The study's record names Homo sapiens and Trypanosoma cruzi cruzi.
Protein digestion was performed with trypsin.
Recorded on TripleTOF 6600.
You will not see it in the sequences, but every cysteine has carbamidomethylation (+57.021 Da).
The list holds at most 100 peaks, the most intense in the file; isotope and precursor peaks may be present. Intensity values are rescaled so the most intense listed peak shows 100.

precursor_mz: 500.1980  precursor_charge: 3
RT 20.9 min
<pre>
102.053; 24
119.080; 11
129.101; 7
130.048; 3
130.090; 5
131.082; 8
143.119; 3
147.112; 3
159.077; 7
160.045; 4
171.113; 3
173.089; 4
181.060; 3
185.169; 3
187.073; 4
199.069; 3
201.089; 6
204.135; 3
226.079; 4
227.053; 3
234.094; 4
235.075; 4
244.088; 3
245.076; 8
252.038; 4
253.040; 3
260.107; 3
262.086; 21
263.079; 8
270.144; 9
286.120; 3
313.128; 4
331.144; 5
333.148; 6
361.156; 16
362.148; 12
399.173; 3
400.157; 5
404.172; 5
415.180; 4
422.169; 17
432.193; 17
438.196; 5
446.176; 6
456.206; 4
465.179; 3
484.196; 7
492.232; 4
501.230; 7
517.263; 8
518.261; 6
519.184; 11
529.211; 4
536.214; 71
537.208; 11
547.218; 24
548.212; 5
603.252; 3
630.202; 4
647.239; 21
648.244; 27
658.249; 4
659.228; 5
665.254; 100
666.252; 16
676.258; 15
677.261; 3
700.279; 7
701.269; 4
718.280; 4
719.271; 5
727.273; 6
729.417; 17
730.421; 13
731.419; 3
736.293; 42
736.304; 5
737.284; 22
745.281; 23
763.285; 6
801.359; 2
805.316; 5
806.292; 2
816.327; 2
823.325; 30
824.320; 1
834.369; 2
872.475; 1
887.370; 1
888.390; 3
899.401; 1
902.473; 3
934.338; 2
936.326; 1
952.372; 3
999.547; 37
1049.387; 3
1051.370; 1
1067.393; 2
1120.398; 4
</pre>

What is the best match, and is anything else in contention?
#1 TCVADESAENCDK (near certain)

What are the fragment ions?
* 147.112 = y1 +K
* 422.169 = y3 +CD
* 536.214 = y4 +N
* 665.254 = y5 +E
* 736.293 = y6 +A
* 823.325 = y7 +S
* 952.372 = y8 +E
* 1067.393 = y9 +D
* 262.086 = b2 +TC
* 361.156 = b3 +V
* 432.193 = b4 +A
* 547.218 = b5 +D
* 676.258 = b6 +E
* 763.285 = b7 +S
* 129.101 = y1-H2O
* 519.184 = y4-NH3
* 647.239 = y5-H2O
* 718.280 = y6-H2O
* 719.271 = y6-NH3
* 805.316 = y7-H2O
* 806.292 = y7-NH3
* 1049.387 = y9-H2O
* 529.211 = b5-H2O
* 658.249 = b6-H2O
* 745.281 = b7-H2O
* 816.327 = b8-H2O
* 234.094 = a2
* 131.082 = internal SA-CO
* 143.119 = internal VA-CO
* 159.077 = internal SA
* 171.113 = internal VA
* 187.073 = internal AD
* 201.089 = internal AE
* 245.076 = internal DE
* 260.107 = internal CV
* 331.144 = internal CVA
* 415.180 = internal VADE
* 102.053 = immonium E
* 666.252 = y5 isotope
* 677.261 = b6 isotope